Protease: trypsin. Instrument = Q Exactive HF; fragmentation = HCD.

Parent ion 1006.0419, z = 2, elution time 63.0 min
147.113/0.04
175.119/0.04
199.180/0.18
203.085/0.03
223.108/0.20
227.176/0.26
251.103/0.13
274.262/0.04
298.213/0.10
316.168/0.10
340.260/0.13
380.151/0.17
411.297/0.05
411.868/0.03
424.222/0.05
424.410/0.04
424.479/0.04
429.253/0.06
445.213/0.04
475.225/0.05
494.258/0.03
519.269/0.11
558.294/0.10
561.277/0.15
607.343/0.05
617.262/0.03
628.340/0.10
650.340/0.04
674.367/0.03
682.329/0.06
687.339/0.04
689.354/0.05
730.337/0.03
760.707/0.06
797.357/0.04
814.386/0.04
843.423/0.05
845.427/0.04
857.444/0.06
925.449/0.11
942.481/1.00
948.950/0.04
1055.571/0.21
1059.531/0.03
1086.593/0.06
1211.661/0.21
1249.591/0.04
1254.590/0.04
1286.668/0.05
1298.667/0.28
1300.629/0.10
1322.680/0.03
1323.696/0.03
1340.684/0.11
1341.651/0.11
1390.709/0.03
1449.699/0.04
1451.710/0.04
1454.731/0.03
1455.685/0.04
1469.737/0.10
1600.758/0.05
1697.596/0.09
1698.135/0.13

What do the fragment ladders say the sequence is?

Precursor: m/z 1006.0419; charge: 2+; neutral mass: 2010.069 Da.

Take water plus a proton (19.018) as the start and read the y series from the C-terminus:
y1 147.113: +128.095 = K
y3 424.222: +277.109 = a gap that could be N + Y
y4 561.277: +137.055 = H
y5 674.367: +113.090 = L/I
y7 845.427: +171.060 = a gap that could be G + N
y8 942.481: +97.054 = P
y9 1055.571: +113.090 = L/I
y? 1211.661: +156.090 = a gap that could be R, or G + V
y? 1340.684: +129.023 = E
y? 1469.737: +129.053 = E
From the last y ion up to MH+: 541.34 = an unresolved gap

Reading the b ions from the N-terminus, with a proton (1.007) as the start:
b2 227.176: +226.169 = a gap consistent with L/I + L/I
b3 340.260: +113.084 = L/I
b4 411.297: +71.037 = A
b? 857.444: +446.147 = an unresolved gap

From b 411.297, y 1469.737 and the neutral mass: 131.05 = M
From b 857.444, y 1211.661 and the neutral mass: 57.02 = G
From b 857.444, y 1055.571 and the neutral mass: 99.07 = V

So far the sequence reads [226.169 Da]LAMEEGVLP[171.060 Da]LH[277.109 Da]K, with masses in place of the unread parts. L = Leu or Ile.

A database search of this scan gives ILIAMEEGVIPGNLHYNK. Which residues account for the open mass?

226.169 = IL (calculated 226.168)
171.060 = GN (calculated 171.064)
277.109 = YN (calculated 277.106)
Peptide mass: 2010.061 Da (calculated).

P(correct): 99%
Ion assignments:
147.11,y1
424.22,y3
561.28,y4
674.37,y5
845.43,y7
942.48,y8
1055.57,y9
1211.66,y11
1340.68,y12
1469.74,y13
227.18,b2
340.26,b3
411.30,b4
857.44,b8
925.45,y8-NH3
1322.68,y12-H2O
199.18,a2
203.09,int(AM)
298.21,int(LIA)
316.17,int(IAM)
429.25,int(LIAM)
445.21,int(IAME)
519.27,int(PGNLH)
682.33,int(PGNLHY)